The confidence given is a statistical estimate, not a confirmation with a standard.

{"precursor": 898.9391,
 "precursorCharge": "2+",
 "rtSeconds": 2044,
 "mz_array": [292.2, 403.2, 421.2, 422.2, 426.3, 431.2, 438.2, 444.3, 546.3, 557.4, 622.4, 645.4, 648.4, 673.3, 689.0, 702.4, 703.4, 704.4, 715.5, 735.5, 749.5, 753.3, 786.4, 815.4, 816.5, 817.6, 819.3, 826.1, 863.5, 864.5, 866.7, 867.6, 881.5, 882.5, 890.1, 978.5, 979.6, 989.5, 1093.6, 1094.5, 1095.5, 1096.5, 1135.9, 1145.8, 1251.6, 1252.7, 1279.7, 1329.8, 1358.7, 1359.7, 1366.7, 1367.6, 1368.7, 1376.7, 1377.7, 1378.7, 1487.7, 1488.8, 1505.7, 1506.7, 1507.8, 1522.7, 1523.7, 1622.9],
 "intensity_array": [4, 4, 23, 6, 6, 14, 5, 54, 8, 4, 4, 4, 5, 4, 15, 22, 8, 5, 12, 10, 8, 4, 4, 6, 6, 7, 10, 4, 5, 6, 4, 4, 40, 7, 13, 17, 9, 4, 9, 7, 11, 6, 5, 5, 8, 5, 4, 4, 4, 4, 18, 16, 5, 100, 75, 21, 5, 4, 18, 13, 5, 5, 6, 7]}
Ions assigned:
431.2  y(4)+
546.3  y(5)+ +D
645.4  y(6)+ +V
702.4  y(7)+ +G
815.4  y(8)+ +I
978.5  y(9)+ +Y
1093.6  y(10)+ +D
1279.7  y(12)+ +GE
1376.7  y(13)+ +P
689.0  y(13)++
1505.7  y(14)+ +E
292.2  b(2)+ +YK
421.2  b(3)+ +E
704.4  b(6)+ +PGE
819.3  b(7)+ +D
1095.5  b(9)+ +YI
1251.6  b(11)+ +GV
1366.7  b(12)+ +D
1522.7  b(14)+ +GV
1358.7  y(13)-H2O+
1487.7  y(14)-H2O+
403.2  b(3)-H2O+
557.4  b(5)-H2O+
890.1  p-H2O++
422.2  b(3)+ M+1
703.4  y(7)+ M+1
979.6  y(9)+ M+1
1094.5  y(10)+ M+1
1096.5  b(9)+ M+1
1252.7  b(11)+ M+1
1367.6  b(12)+ M+1
1377.7  y(13)+ M+1
1506.7  y(14)+ M+1
1523.7  b(14)+ M+1
Rank 1: YKEPGEDYIGVDGVQK - 99%
Molecular formula: C80H121N19O28 | Monoisotopic mass: 1795.8628 Da | Mass error: +0.4 ppm | Share of listed intensity explained: 65% | Bonds covered: 11 of 15 | Source protein: Defective in cullin neddylation protein (CHLRE_12g487400v5, A0A2K3D2D4) | Location: 76-91 | Stretches of unproven order: Y1-K2, G5-E6, G13-V14, Q15-K16

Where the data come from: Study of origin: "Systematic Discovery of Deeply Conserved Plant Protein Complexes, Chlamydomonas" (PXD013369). The sample was sourced from Chlamydomonas reinhardtii. The sample: run type: fraction series; material: whole cells; fraction: 50. Proteolysis was carried out with trypsin. For these spectra the fragmentation method was CID. Fragment m/z values are accurate only to about 0.5.